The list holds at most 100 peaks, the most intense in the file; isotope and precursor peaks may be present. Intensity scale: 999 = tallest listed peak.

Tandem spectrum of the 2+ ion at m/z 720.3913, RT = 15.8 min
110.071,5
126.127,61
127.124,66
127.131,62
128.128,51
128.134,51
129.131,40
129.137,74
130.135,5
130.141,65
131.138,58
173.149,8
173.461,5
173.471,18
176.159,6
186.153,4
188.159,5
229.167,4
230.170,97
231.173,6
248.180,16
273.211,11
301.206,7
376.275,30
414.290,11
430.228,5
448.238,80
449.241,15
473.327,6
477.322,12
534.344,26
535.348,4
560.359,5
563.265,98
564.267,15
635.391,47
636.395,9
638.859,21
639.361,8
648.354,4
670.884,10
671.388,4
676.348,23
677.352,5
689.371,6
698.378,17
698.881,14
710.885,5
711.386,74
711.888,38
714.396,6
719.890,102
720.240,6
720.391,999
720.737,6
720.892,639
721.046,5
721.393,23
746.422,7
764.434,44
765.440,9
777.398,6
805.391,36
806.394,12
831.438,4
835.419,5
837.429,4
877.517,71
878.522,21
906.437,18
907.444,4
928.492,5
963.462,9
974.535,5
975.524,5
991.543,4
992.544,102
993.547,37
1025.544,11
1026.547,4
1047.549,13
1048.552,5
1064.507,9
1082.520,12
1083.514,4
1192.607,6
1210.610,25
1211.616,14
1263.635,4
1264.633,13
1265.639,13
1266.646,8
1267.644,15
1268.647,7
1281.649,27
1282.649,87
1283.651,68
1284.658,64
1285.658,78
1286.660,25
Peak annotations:
  126.13 reporter ion
  127.12 reporter ion
  127.13 reporter ion
  128.13 reporter ion
  128.13 reporter ion
  129.13 reporter ion
  129.14 reporter ion
  130.14 reporter ion
  130.14 reporter ion
  131.14 reporter ion
  230.17 tag ion
  231.17 tag ion iso1
  376.28 y1
  448.24 b1
  449.24 b1 iso1
  477.32 y2
  534.34 y3
  535.35 y3 iso1
  563.27 b2
  564.27 b2 iso1
  635.39 y4
  636.40 y4 iso1
  648.35 a3
  676.35 b3
  677.35 b3 iso1
  711.39 prec-H2O²⁺
  711.89 prec-H2O²⁺ iso1
  720.39 prec²⁺
  720.89 prec²⁺ iso1
  721.39 prec²⁺ iso2
  746.42 y5-H2O
  764.43 y5
  765.44 y5 iso1
  777.40 a4
  805.39 b4
  806.39 b4 iso1
  877.52 y6
  878.52 y6 iso1
  906.44 b5
  907.44 b5 iso1
  963.46 b6
  974.54 y7-H2O
  975.52 y7-NH3
  992.54 y7
  993.55 y7 iso1
  1064.51 b7
Match: (tmt)-W(diox)DIETGTK(tmt), probability 90%
Modifications: a TMT 6/10/11-plex tag on the N-terminus, dioxidation on W1 and a TMT 6/10/11-plex tag on K8
Calculated monoisotopic mass: 1438.7710 Da
Precursor mass error: -2.0 ppm
Intensity explained: 79%
Cleavages seen: 7 of 7
From protein: G protein beta subunit-like protein (CTHT_0026600, G0S6L1)
Position in protein: 186-193
Species: Chaetomium thermophilum
Neutral mass: 1438.768 Da
Order taken from the database: none

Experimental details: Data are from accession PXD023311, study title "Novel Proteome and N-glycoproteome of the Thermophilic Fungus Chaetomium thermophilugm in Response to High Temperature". Sample origin: Thermochaetoides thermophila. Experimental condition: strain: CGMCC 3.17990; material: mycelium; medium: CCM medium; time: 3 days growth; temperature: 30, 50 and 55 °C mixed in one TMT set; fraction: 10. The enzyme used for digestion was trypsin. Acquisition details: instrument Q Exactive Plus, fragmentation HCD.